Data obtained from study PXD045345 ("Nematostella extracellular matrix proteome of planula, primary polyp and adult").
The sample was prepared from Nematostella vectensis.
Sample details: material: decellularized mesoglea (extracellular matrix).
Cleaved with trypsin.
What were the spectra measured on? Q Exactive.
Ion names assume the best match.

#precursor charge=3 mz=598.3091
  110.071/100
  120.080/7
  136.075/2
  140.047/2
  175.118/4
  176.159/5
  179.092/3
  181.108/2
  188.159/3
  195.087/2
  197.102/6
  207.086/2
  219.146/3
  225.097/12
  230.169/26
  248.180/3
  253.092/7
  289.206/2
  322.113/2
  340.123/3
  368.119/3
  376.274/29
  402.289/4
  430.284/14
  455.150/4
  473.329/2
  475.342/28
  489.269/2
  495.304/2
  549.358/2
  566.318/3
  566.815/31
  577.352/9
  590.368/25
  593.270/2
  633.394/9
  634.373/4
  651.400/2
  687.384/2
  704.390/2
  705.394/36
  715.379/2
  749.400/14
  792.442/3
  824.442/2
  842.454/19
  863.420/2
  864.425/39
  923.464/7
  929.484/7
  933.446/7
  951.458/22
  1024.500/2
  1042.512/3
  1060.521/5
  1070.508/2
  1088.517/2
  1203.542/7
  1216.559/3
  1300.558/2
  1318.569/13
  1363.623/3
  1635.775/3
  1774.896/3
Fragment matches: y1 +K[+229.1629] at 376.274; y2 +V at 475.342; y3 +D at 590.368; y4 +D at 705.394; y5 +H at 842.454; y6 +S at 929.484; y9 +GDD at 1216.559; y10 +F at 1363.623; b2 +[+229.1629]-SL at 430.284; b3 +F at 577.352; b4 +G at 634.373; b5 +D at 749.400; b6 +D at 864.425; b7 +S at 951.458; b8 +H at 1088.517; b9 +D at 1203.542; b10 +D at 1318.569; y4-H2O at 687.384; y5-H2O at 824.442; b7-H2O at 933.446; b8-H2O at 1070.508; b9-H2O++ at 593.270; b10-H2O at 1300.558; a1 at 289.206; a2 at 402.289; a3 at 549.358; a7 at 923.464; a8 at 1060.521; int. SH-CO at 197.102; int. SH-H2O at 207.086; int. SH at 225.097; int. HD at 253.092; int. DSH-H2O at 322.113; int. DSH at 340.123; int. HDD at 368.119; int. DDSH at 455.150; imm(H) at 110.071; imm(F) at 120.080; tag ion at 230.169
Suggested sequence: [+229.1629]-SLFGDDSHDDVK[+229.1629] (prob. 99%)
Mods: a TMT 6/10/11-plex tag on the N-terminus and a TMT 6/10/11-plex tag on K12
Chemical formula: C72[13C]8H123N17[15N]2O27
Bond coverage: 10 of 11
Protein match: FK506-binding protein 15-like domain-containing protein (NEMVEDRAFT_v1g245849, A7SKD8)
Position in protein: 643-654
Protein's organism: Nematostella vectensis
Measured neutral mass: 1791.905 Da
Residues whose order the peaks leave open: S1-L2